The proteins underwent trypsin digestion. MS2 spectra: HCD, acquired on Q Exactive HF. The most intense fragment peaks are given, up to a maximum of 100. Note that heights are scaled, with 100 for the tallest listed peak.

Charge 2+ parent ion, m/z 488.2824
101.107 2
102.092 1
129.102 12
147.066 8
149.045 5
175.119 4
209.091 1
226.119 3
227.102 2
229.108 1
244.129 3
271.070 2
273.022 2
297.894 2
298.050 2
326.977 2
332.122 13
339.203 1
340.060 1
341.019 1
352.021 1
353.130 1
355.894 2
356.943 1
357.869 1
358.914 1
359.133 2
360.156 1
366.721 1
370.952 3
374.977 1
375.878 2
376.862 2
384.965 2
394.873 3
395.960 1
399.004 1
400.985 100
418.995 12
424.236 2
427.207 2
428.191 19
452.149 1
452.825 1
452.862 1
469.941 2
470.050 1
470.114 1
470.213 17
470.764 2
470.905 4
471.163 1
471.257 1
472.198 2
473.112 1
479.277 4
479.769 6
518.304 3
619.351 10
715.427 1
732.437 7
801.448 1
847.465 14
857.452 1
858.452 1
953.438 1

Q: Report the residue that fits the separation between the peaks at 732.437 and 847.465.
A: The gap equals 115.028 and corresponds to aspartate (D), which has a residue mass of 115.027.

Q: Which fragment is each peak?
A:
ion	m/z
a1	101.11
y1	175.12
b2-H2O	226.12
b2-NH3	227.10
b2	244.13
b3-H2O	339.20
y6++	366.72
y7++	424.24
precursor-H2O++	479.28
precursor-NH3++	479.77
y4	518.30
y5	619.35
y6	732.44
b7	801.45
y7	847.47

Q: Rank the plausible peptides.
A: KDLTTNKR
Chance of being right: 0.98
Lower-ranked matches: none in contention